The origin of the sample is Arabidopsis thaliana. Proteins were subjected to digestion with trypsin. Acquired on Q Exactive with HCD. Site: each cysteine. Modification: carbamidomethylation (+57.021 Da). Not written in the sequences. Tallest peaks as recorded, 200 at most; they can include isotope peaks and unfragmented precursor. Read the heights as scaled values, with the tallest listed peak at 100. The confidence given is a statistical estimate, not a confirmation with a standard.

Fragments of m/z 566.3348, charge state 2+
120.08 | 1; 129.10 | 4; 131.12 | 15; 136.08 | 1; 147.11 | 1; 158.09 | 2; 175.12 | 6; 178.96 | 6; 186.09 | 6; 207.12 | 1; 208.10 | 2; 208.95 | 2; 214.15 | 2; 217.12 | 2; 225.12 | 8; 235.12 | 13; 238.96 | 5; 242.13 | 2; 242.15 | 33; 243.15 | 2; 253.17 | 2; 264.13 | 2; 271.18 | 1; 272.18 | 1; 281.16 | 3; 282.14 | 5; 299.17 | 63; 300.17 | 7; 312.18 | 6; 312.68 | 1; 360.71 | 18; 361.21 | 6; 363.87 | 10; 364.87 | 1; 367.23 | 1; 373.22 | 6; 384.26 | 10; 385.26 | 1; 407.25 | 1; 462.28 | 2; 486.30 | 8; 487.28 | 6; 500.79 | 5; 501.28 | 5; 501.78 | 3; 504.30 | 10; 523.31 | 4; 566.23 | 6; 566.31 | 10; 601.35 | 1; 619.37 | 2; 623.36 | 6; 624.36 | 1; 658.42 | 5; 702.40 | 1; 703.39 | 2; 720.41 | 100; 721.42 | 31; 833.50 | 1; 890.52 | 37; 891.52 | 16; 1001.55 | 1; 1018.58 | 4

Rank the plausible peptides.
IQGIPHLRPT
How sure: firm, 99%

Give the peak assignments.
QG-CO internal at 158.09, QG internal at 186.09, PH-CO internal at 207.12, a2 at 214.15, y2 at 217.12, b2-NH3 at 225.12, PH internal at 235.12, b2 at 242.15, b2 M+1 at 243.15, a3 at 271.18, b3-H2O at 281.16, b3-NH3 at 282.14, b3 at 299.17, b3 M+1 at 300.17, y5^2 at 312.18, y5^2 M+1 at 312.68, y6^2 at 360.71, y6^2 M+1 at 361.21, y3 at 373.22, HLR internal at 407.25, y4 at 486.30, y9-H2O^2 at 500.79, y9-NH3^2 at 501.28, y9-NH3^2 M+1 at 501.78, PHLR internal at 504.30, PHLRP internal at 601.35, y5 at 623.36, y5 M+1 at 624.36, y6-H2O at 702.40, y6-NH3 at 703.39, y6 at 720.41, y6 M+1 at 721.42, y7 at 833.50, y8 at 890.52, y8 M+1 at 891.52, y9-NH3 at 1001.55, y9 at 1018.58

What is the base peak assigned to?
Assignment for m/z 720.41: y6, i.e. the last 6 residues (PHLRPT), charge 1+.